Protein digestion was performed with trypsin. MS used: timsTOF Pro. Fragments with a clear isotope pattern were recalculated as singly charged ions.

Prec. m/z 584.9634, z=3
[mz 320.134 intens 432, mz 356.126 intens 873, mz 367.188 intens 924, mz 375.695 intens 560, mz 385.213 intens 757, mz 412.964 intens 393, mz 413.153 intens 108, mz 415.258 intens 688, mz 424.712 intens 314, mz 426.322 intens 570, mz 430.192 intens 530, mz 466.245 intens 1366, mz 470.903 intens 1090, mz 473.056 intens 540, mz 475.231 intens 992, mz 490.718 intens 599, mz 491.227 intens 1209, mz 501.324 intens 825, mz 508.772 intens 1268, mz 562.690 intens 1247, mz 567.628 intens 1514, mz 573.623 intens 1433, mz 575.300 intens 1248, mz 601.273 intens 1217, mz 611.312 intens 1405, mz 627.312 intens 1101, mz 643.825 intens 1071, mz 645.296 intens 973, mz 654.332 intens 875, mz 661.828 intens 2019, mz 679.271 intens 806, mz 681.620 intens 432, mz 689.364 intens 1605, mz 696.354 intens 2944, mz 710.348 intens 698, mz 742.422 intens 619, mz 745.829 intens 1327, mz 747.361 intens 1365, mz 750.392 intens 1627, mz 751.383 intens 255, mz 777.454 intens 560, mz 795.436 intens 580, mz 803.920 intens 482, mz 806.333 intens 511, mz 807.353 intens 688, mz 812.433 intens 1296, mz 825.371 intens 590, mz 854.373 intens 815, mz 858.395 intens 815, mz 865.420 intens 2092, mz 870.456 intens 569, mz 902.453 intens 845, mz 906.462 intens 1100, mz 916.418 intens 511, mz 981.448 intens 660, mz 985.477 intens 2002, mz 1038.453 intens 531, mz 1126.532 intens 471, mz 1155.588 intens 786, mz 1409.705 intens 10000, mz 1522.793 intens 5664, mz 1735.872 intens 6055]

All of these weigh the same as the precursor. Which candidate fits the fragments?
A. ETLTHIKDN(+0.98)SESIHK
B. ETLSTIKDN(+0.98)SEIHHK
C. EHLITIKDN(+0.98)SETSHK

Result: B, ETLSTIKDN(+0.98)SEIHHK. Ion types: b and y; matched: 3 for A, 9 for B and 1 for C.

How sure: firm, 99%
Labelled peaks:
750.39,y6+
375.70,y6++
865.42,y7+
490.72,y8++
611.31,y10++
661.83,y11++
1409.71,y12+
1522.79,y13+
812.43,y14++
367.19,y6-NH3++
696.35,y12-H2O++
803.92,y14-NH3++
870.46,b8-H2O+
985.48,b9-H2O+
601.27,b11-H2O++
415.26,internal LSTI